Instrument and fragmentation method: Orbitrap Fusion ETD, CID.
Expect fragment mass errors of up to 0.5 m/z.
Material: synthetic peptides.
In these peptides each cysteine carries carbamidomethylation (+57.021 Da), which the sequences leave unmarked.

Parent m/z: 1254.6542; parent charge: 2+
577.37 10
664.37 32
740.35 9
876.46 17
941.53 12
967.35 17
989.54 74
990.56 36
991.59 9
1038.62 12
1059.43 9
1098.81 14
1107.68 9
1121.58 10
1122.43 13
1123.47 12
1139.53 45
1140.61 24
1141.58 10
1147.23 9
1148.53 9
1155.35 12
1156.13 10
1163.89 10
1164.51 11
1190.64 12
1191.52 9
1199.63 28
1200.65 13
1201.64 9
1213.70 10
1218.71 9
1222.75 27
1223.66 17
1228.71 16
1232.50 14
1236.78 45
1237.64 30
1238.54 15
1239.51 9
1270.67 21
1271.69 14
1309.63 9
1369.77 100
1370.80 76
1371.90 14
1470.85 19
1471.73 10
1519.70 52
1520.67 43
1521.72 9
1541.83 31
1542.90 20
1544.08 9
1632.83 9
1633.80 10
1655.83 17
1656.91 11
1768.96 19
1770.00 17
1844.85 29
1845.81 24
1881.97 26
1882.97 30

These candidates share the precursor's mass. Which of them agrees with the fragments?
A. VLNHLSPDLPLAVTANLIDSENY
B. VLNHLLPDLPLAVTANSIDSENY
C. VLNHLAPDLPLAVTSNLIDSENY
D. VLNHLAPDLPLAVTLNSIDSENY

A fits best.

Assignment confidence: confident, 99%
Marked peaks:
* 577.37 = b5
* 664.37 = b6
* 740.35 = y6
* 876.46 = b8
* 941.53 = b18^2
* 967.35 = y8
* 989.54 = b9
* 990.56 = b9 M+1
* 1122.43 = y10-NH3
* 1139.53 = y10
* 1140.61 = y10 M+1
* 1148.53 = y21^2
* 1199.63 = b11
* 1200.65 = b11 M+1
* 1238.54 = y11
* 1239.51 = y11 M+1
* 1270.67 = b12
* 1271.69 = b12 M+1
* 1309.63 = y12
* 1369.77 = b13
* 1370.80 = b13 M+1
* 1470.85 = b14
* 1471.73 = b14 M+1
* 1519.70 = y14
* 1520.67 = y14 M+1
* 1541.83 = b15
* 1542.90 = b15 M+1
* 1632.83 = y15
* 1633.80 = y15 M+1
* 1655.83 = b16
* 1656.91 = b16 M+1
* 1768.96 = b17
* 1770.00 = b17 M+1
* 1844.85 = y17
* 1845.81 = y17 M+1
* 1881.97 = b18
* 1882.97 = b18 M+1